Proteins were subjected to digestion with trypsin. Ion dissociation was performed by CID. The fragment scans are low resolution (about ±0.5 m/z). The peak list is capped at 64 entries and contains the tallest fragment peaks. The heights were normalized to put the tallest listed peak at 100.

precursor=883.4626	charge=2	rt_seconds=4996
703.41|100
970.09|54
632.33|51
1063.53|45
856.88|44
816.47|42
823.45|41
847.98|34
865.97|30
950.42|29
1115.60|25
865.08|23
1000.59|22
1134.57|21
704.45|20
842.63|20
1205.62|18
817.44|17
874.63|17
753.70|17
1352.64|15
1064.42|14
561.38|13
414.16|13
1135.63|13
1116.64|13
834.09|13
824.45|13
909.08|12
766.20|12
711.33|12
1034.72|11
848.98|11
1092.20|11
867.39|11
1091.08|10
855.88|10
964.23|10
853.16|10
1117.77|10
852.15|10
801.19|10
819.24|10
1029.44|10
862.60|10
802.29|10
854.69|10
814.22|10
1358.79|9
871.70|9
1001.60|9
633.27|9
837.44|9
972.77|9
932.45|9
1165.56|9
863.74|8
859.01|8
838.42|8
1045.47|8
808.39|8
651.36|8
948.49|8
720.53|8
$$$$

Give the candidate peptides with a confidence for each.
#1 FIFDQDIAIAAM(ox)GPIK (confidence 0.98)

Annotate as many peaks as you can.
414.16 [y4], 561.38 [y5], 632.33 [y6], 651.36 [b5], 703.41 [y7], 704.45 [y7 iso1], 766.20 [b6], 816.47 [y8], 817.44 [y8 iso1], 874.63 [parent-H2O++], 932.45 [b8-H2O], 950.42 [b8], 1000.59 [y10], 1001.60 [y10 iso1], 1045.47 [b9-H2O], 1063.53 [b9], 1064.42 [b9 iso1], 1115.60 [y11], 1116.64 [y11 iso1], 1134.57 [b10], 1135.63 [b10 iso1], 1205.62 [b11], 1352.64 [b12], 1358.79 [y13]

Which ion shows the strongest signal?
The ion observed at m/z 703.41 is y7. It represents the last 7 residues (AAMGPIK), charge 1+.

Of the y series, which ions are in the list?
y4, y5, y6, y7, y8, y10, y11 and y13.

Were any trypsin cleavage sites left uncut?
No, none.

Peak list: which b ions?
b5, b6, b8, b9, b10, b11 and b12.